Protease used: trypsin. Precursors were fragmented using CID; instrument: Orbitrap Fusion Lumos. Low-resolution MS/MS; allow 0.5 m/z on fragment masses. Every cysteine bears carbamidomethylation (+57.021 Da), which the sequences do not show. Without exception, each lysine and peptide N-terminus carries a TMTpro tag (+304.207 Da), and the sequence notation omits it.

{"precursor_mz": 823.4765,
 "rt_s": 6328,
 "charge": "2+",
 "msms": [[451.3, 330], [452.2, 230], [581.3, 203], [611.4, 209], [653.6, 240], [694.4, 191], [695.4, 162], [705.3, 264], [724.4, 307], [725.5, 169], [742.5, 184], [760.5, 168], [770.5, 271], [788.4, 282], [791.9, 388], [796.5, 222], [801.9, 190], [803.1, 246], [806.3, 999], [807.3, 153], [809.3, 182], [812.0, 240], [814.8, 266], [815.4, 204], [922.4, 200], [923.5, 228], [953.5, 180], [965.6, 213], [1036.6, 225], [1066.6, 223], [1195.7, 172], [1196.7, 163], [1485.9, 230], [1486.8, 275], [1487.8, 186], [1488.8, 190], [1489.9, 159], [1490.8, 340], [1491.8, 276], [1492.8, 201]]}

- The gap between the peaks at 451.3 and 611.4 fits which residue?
  Gap: 160.1 | Match: cysteine (C) with carbamidomethylation | Residue mass: 160.0

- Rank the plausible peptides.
  FEIEVLCK [98%]

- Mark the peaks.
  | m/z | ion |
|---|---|
| 451.3 | y1 |
| 452.2 | b1 |
| 581.3 | b2 |
| 611.4 | y2 |
| 694.4 | b3 |
| 724.4 | y3 |
| 725.5 | y3+i |
| 922.4 | b5 |
| 1195.7 | b7 |
| 1196.7 | b7+i |

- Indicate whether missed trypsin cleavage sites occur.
  No.

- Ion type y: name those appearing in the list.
  y1, y2 and y3.